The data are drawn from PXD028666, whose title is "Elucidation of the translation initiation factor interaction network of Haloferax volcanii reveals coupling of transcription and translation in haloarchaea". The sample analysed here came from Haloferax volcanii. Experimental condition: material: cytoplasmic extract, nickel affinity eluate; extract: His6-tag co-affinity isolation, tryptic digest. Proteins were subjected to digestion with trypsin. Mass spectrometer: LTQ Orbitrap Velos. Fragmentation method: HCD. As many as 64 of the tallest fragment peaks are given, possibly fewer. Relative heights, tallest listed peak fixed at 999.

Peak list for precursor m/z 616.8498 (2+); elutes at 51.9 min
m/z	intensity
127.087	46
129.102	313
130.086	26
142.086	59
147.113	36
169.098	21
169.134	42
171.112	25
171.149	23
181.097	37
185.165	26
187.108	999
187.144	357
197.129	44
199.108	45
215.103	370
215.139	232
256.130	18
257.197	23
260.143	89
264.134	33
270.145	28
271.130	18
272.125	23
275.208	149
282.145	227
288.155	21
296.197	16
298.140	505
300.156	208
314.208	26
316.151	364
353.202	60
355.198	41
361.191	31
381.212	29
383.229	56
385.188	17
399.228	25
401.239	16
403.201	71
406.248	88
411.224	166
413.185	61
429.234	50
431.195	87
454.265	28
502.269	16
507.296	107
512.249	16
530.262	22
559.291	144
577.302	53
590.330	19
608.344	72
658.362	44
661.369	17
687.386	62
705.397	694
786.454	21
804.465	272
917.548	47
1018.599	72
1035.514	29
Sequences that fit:
#1 DVTIVPTTMKK, confident, 99%
PTMs: none; Molecular formula: C54H97N13O17S; Calculated mass: 1231.6846 Da; Mass error: +0.4 ppm; Cleavages seen: 9 of 10; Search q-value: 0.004; Precursor neutral mass: 1231.685 Da; Residues the ladder does not order: D1-V2
Assigned peaks: y1 (147.113), y2 (275.208), y3 (406.248), y4 (507.296), y5 (608.344), y6 (705.397), y6(2+) (353.202), y7 (804.465), y8 (917.548), y9 (1018.599), b2 (215.103), b3 (316.151), b4 (429.234), y1-H2O (129.102), y1-NH3 (130.086), y2-H2O (257.197), y5-H2O (590.330), y6-H2O (687.386), y7-H2O (786.454), b3-H2O (298.140), b4-H2O (411.224), a2 (187.108), a3 (288.155), a4 (401.239), int(VP-CO) (169.134), int(PT-CO) (171.112), int(PT-H2O) (181.097), int(TI-CO) (187.144), int(VP) (197.129), int(PT) (199.108), int(TI) (215.139), int(MK) (260.143), int(PTT-H2O) (282.145), int(VTI-H2O) (296.197), int(PTT) (300.156), int(VTI) (314.208), int(TMK) (361.191), int(PTTM) (431.195), int(PTTMK) (559.291)